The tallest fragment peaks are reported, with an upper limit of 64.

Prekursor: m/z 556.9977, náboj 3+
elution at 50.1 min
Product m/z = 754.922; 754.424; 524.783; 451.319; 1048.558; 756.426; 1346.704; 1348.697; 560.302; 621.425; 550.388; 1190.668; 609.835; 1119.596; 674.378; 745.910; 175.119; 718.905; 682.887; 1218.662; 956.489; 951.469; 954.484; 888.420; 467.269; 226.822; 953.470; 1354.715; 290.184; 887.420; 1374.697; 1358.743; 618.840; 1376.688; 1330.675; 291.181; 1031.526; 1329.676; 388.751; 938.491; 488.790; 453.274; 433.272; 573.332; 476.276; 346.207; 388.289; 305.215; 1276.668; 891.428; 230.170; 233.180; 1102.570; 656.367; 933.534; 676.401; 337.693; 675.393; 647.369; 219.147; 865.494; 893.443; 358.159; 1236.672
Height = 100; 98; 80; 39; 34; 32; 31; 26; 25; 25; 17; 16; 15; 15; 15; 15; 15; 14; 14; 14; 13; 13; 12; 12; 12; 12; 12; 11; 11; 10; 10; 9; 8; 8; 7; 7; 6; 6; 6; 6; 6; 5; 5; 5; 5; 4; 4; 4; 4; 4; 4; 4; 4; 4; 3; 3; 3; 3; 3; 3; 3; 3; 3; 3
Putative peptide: (+304.21)-RETLEDAVK(+304.21)
Estimated probability: 99%
Mods: a TMTpro tag on the N-terminus and a TMTpro tag on K9; Chemical formula: C60[13C]14H127N15[15N]4O23; Calculated monoisotopic mass: 1667.9703 Da; Precursor error: +0.6 ppm; Intensity explained: 37%; Bonds covered: 6 of 8; Measured neutral mass: 1667.971 Da
Annotated peaks: [(305.22, "intact tag"), (337.69, "b_3-NH3++"), (346.21, "b_3++"), (358.16, "internal LED"), (451.32, "y_1"), (467.27, "b_5++"), (524.78, "b_6++"), (550.39, "y_2"), (560.30, "b_7++"), (573.33, "b_2-NH3"), (609.84, "b_8++"), (621.43, "y_3"), (674.38, "b_3-NH3"), (865.49, "y_5"), (933.53, "b_5"), (1031.53, "b_6-NH3"), (1048.56, "b_6"), (1102.57, "b_7-NH3"), (1119.60, "b_7"), (1190.67, "y_8-H2O"), (1218.66, "b_8")]

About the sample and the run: Digestion of the proteins employed trypsin. Data acquired on Orbitrap Fusion Lumos.